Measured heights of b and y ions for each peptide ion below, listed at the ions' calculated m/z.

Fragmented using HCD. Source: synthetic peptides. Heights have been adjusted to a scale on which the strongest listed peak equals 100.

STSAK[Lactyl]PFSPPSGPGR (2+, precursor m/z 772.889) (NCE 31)
1. mz = 175.119; rel = 5.6; ion = y1
2. mz = 189.087; rel = 3.3; ion = b2
3. mz = 232.140; rel = 0.5; ion = y2
4. mz = 276.119; rel = 6.1; ion = b3
5. mz = 334.180; rel = 0.5; ion = y7^2
6. mz = 347.156; rel = 5.2; ion = b4
7. mz = 377.696; rel = 0.6; ion = y8^2
8. mz = 386.215; rel = 1.5; ion = y4
9. mz = 451.230; rel = 0.2; ion = y9^2
10. mz = 473.247; rel = 0.5; ion = y5
11. mz = 488.243; rel = 0.5; ion = b9^2
12. mz = 499.756; rel = 4.6; ion = y10^2
13. mz = 547.272; rel = 6.7; ion = b5
14. mz = 570.299; rel = 4.4; ion = y6
15. mz = 599.814; rel = 4.4; ion = y11^2
16. mz = 667.352; rel = 29.5; ion = y7
17. mz = 754.384; rel = 14.8; ion = y8
18. mz = 878.425; rel = 1.2; ion = b8
19. mz = 901.453; rel = 3.0; ion = y9
20. mz = 998.505; rel = 100.0; ion = y10
21. mz = 1159.563; rel = 0.2; ion = b11
22. mz = 1198.621; rel = 4.4; ion = y11
23. mz = 1269.659; rel = 0.6; ion = y12

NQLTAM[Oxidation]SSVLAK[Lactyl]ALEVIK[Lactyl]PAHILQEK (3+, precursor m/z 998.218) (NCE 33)
1. mz = 147.113; rel = 3.2; ion = y1
2. mz = 243.109; rel = 92.7; ion = b2
3. mz = 276.155; rel = 3.9; ion = y2
4. mz = 356.193; rel = 33.6; ion = b3
5. mz = 404.214; rel = 4.7; ion = y3
6. mz = 457.241; rel = 9.8; ion = b4
7. mz = 468.269; rel = 3.5; ion = y8^2
8. mz = 517.298; rel = 12.6; ion = y4
9. mz = 528.278; rel = 3.0; ion = b5
10. mz = 568.327; rel = 4.4; ion = y9^2
11. mz = 630.382; rel = 9.8; ion = y5
12. mz = 666.845; rel = 5.0; ion = b12^2
13. mz = 675.313; rel = 2.5; ion = b6
14. mz = 702.364; rel = 2.4; ion = b13^2
15. mz = 767.441; rel = 12.3; ion = y6
16. mz = 830.985; rel = 3.5; ion = y14^2
17. mz = 838.478; rel = 4.5; ion = y7
18. mz = 935.531; rel = 100.0; ion = y8
19. mz = 966.562; rel = 2.6; ion = y16^2
20. mz = 1061.530; rel = 4.2; ion = b10
21. mz = 1132.567; rel = 5.8; ion = b11
22. mz = 1135.647; rel = 38.3; ion = y9
23. mz = 1159.670; rel = 2.7; ion = y20^2
24. mz = 1248.731; rel = 31.3; ion = y10
25. mz = 1319.230; rel = 3.7; ion = y23^2
26. mz = 1347.799; rel = 24.0; ion = y11
27. mz = 1476.842; rel = 22.7; ion = y12
28. mz = 1589.926; rel = 14.4; ion = y13
29. mz = 1660.963; rel = 19.3; ion = y14
30. mz = 1861.079; rel = 9.9; ion = y15
31. mz = 1932.116; rel = 6.9; ion = y16

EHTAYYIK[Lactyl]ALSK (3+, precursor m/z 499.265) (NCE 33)
1. mz = 147.113; rel = 22.4; ion = y1
2. mz = 234.145; rel = 40.3; ion = y2
3. mz = 267.109; rel = 21.2; ion = b2
4. mz = 309.695; rel = 5.1; ion = y5^2
5. mz = 347.229; rel = 23.3; ion = y3
6. mz = 366.237; rel = 4.2; ion = y6^2
7. mz = 368.156; rel = 12.3; ion = b3
8. mz = 418.266; rel = 45.0; ion = y4
9. mz = 439.194; rel = 24.4; ion = b4
10. mz = 447.768; rel = 1.0; ion = y7^2
11. mz = 539.764; rel = 1.1; ion = b8^2
12. mz = 602.257; rel = 47.6; ion = b5
13. mz = 618.382; rel = 100.0; ion = y5
14. mz = 731.466; rel = 36.5; ion = y6
15. mz = 765.320; rel = 38.0; ion = b6
16. mz = 878.404; rel = 9.0; ion = b7
17. mz = 894.529; rel = 5.5; ion = y7
18. mz = 1078.520; rel = 1.3; ion = b8
19. mz = 1149.557; rel = 1.1; ion = b9

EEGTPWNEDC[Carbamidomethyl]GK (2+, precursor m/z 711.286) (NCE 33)
1. mz = 147.113; rel = 100.0; ion = y1
2. mz = 259.092; rel = 15.0; ion = b2
3. mz = 316.114; rel = 7.4; ion = b3
4. mz = 364.165; rel = 21.3; ion = y3
5. mz = 479.192; rel = 10.0; ion = y4
6. mz = 503.208; rel = 25.6; ion = y8^2
7. mz = 608.234; rel = 11.4; ion = y5
8. mz = 722.277; rel = 31.1; ion = y6
9. mz = 908.357; rel = 16.5; ion = y7
10. mz = 1005.409; rel = 78.5; ion = y8
11. mz = 1106.457; rel = 6.8; ion = y9
12. mz = 1163.479; rel = 6.6; ion = y10

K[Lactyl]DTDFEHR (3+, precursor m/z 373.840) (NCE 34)
1. mz = 156.593; rel = 5.3; ion = y2^2
2. mz = 175.119; rel = 100.0; ion = y1
3. mz = 294.648; rel = 7.0; ion = y4^2
4. mz = 312.178; rel = 55.0; ion = y2
5. mz = 316.150; rel = 14.7; ion = b2
6. mz = 352.162; rel = 4.2; ion = y5^2
7. mz = 402.685; rel = 1.8; ion = y6^2
8. mz = 417.198; rel = 9.9; ion = b3
9. mz = 441.220; rel = 28.6; ion = y3
10. mz = 532.225; rel = 7.4; ion = b4
11. mz = 588.289; rel = 27.6; ion = y4
12. mz = 703.316; rel = 27.2; ion = y5

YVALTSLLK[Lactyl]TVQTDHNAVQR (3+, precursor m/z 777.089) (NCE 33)
1. mz = 175.119; rel = 37.5; ion = y1
2. mz = 263.139; rel = 100.0; ion = b2
3. mz = 303.178; rel = 12.9; ion = y2
4. mz = 334.176; rel = 62.2; ion = b3
5. mz = 402.246; rel = 11.3; ion = y3
6. mz = 473.283; rel = 12.5; ion = y4
7. mz = 584.297; rel = 8.6; ion = y10^2
8. mz = 587.326; rel = 20.2; ion = y5
9. mz = 634.821; rel = 20.9; ion = y11^2
10. mz = 724.385; rel = 32.7; ion = y6
11. mz = 734.879; rel = 32.3; ion = y12^2
12. mz = 791.421; rel = 36.0; ion = y13^2
13. mz = 839.412; rel = 12.2; ion = y7
14. mz = 847.963; rel = 20.1; ion = y14^2
15. mz = 891.479; rel = 26.2; ion = y15^2
16. mz = 940.460; rel = 47.3; ion = y8
17. mz = 942.003; rel = 40.4; ion = y16^2
18. mz = 998.545; rel = 18.1; ion = y17^2
19. mz = 1034.063; rel = 23.0; ion = y18^2
20. mz = 1068.518; rel = 69.0; ion = y9
21. mz = 1167.587; rel = 35.0; ion = y10
22. mz = 1268.634; rel = 78.5; ion = y11
23. mz = 1468.750; rel = 41.6; ion = y12
24. mz = 1581.834; rel = 16.8; ion = y13

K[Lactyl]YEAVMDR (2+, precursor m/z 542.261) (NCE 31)
1. mz = 175.119; rel = 33.2; ion = y1
2. mz = 290.146; rel = 2.6; ion = y2
3. mz = 364.187; rel = 19.4; ion = b2
4. mz = 421.186; rel = 20.7; ion = y3
5. mz = 455.205; rel = 1.2; ion = b7^2
6. mz = 493.229; rel = 13.0; ion = b3
7. mz = 520.255; rel = 15.1; ion = y4
8. mz = 564.266; rel = 4.1; ion = b4
9. mz = 591.292; rel = 39.4; ion = y5
10. mz = 663.335; rel = 1.8; ion = b5
11. mz = 720.334; rel = 100.0; ion = y6
12. mz = 794.375; rel = 0.2; ion = b6
13. mz = 883.398; rel = 34.9; ion = y7
14. mz = 909.402; rel = 0.3; ion = b7

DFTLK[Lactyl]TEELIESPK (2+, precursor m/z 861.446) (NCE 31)
1. mz = 147.113; rel = 34.9; ion = y1
2. mz = 244.166; rel = 56.6; ion = y2
3. mz = 263.103; rel = 49.3; ion = b2
4. mz = 331.198; rel = 9.9; ion = y3
5. mz = 364.150; rel = 55.6; ion = b3
6. mz = 454.224; rel = 3.2; ion = b7^2
7. mz = 460.240; rel = 43.1; ion = y4
8. mz = 523.274; rel = 2.7; ion = y9^2
9. mz = 573.324; rel = 12.9; ion = y5
10. mz = 623.332; rel = 15.0; ion = y10^2
11. mz = 815.451; rel = 23.5; ion = y7
12. mz = 944.494; rel = 41.0; ion = y8
13. mz = 1045.541; rel = 100.0; ion = y9
14. mz = 1245.657; rel = 57.0; ion = y10
15. mz = 1358.741; rel = 11.0; ion = y11

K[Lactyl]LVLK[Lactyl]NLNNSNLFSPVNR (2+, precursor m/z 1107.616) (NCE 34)
1. mz = 175.119; rel = 23.3; ion = y1
2. mz = 289.162; rel = 10.0; ion = y2
3. mz = 314.207; rel = 65.6; ion = b2
4. mz = 388.230; rel = 2.4; ion = y3
5. mz = 413.276; rel = 100.0; ion = b3
6. mz = 485.283; rel = 65.5; ion = y4
7. mz = 526.360; rel = 11.4; ion = b4
8. mz = 572.315; rel = 51.2; ion = y5
9. mz = 719.383; rel = 28.3; ion = y6
10. mz = 726.476; rel = 7.5; ion = b5
11. mz = 832.468; rel = 13.9; ion = y7
12. mz = 840.519; rel = 3.8; ion = b6
13. mz = 946.510; rel = 9.5; ion = y8
14. mz = 953.603; rel = 3.6; ion = b7
15. mz = 1033.542; rel = 17.6; ion = y9
16. mz = 1147.585; rel = 19.3; ion = y10
17. mz = 1261.628; rel = 40.0; ion = y11
18. mz = 1374.712; rel = 24.5; ion = y12
19. mz = 1488.755; rel = 44.8; ion = y13
20. mz = 1688.871; rel = 29.8; ion = y14
21. mz = 1801.956; rel = 18.1; ion = y15
22. mz = 1901.024; rel = 3.6; ion = y16

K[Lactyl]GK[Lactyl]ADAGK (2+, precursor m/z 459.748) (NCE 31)
1. mz = 147.113; rel = 36.2; ion = y1
2. mz = 204.134; rel = 52.8; ion = y2
3. mz = 258.145; rel = 24.3; ion = b2
4. mz = 275.171; rel = 77.1; ion = y3
5. mz = 322.666; rel = 2.1; ion = b5^2
6. mz = 331.179; rel = 4.5; ion = y6^2
7. mz = 358.185; rel = 0.8; ion = b6^2
8. mz = 359.690; rel = 1.8; ion = y7^2
9. mz = 386.695; rel = 0.7; ion = b7^2
10. mz = 390.198; rel = 23.0; ion = y4
11. mz = 458.261; rel = 41.6; ion = b3
12. mz = 461.235; rel = 41.0; ion = y5
13. mz = 529.298; rel = 11.4; ion = b4
14. mz = 644.325; rel = 22.7; ion = b5
15. mz = 661.352; rel = 30.9; ion = y6
16. mz = 718.373; rel = 100.0; ion = y7
17. mz = 772.384; rel = 3.8; ion = b7

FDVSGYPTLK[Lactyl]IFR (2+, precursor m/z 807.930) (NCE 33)
1. mz = 175.119; rel = 7.0; ion = y1
2. mz = 263.103; rel = 0.5; ion = b2
3. mz = 322.187; rel = 5.3; ion = y2
4. mz = 362.171; rel = 1.9; ion = b3
5. mz = 435.271; rel = 5.5; ion = y3
6. mz = 473.790; rel = 6.5; ion = y7^2
7. mz = 555.321; rel = 0.9; ion = y8^2
8. mz = 635.388; rel = 5.2; ion = y4
9. mz = 748.472; rel = 3.9; ion = y5
10. mz = 849.519; rel = 5.1; ion = y6
11. mz = 946.572; rel = 100.0; ion = y7
12. mz = 1109.635; rel = 10.8; ion = y8
13. mz = 1166.657; rel = 24.9; ion = y9
14. mz = 1253.689; rel = 57.1; ion = y10
15. mz = 1352.757; rel = 1.0; ion = y11